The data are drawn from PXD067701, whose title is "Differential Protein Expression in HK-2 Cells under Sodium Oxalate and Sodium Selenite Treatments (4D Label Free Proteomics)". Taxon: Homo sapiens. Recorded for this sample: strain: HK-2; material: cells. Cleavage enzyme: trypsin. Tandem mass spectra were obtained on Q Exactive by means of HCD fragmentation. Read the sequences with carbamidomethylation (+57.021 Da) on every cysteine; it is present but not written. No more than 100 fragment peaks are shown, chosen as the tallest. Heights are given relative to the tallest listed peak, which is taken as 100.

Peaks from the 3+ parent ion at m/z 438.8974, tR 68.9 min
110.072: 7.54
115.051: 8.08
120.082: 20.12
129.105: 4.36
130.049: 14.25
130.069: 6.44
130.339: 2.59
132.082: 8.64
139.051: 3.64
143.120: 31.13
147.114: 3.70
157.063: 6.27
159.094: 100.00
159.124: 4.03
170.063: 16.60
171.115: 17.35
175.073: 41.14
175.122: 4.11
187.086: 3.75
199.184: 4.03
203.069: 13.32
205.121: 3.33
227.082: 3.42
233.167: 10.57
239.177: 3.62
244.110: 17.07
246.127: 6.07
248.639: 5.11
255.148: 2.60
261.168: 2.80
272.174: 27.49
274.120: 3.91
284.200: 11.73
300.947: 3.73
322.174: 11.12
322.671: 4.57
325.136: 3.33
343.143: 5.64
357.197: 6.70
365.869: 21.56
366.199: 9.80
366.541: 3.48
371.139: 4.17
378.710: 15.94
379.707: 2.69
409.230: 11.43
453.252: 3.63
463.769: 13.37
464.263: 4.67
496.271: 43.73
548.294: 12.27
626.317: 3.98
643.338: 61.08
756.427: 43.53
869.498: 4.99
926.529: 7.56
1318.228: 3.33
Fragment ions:
175.122 y(1) +R
272.174 y(2) +P
409.230 y(3) +H
205.121 y(3)^2
496.271 y(4) +S
248.639 y(4)^2
643.338 y(5) +F
322.174 y(5)^2
756.427 y(6) +L
378.710 y(6)^2
869.498 y(7) +I
926.529 y(8) +G
463.769 y(8)^2
203.069 b(2) +DS
255.148 y(2)-NH3
626.317 y(5)-NH3
548.294 y(9)-NH3^2
371.139 b(3)-H2O
175.073 a(2)
143.120 internal GI-CO
171.115 internal GI
244.110 internal WG
246.127 internal SW-CO
274.120 internal SW
284.200 internal GIL
357.197 internal WGI
110.072 Imm-H
120.082 Imm-F
159.094 Imm-W
Proposed sequence: DSWGILFSHPR [secure]
Modified residues: none; Formula: C61H87N17O16; Calculated monoisotopic mass: 1313.6517 Da; Precursor error: +14.2 ppm; Explained intensity: 76%; Bonds covered: 9 of 10; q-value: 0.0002; Protein: Peroxiredoxin-6 (PRDX6, P30041); Organism: Homo sapiens; Measured neutral mass: 1313.670 Da; Peptide ends: one end was not made by the enzyme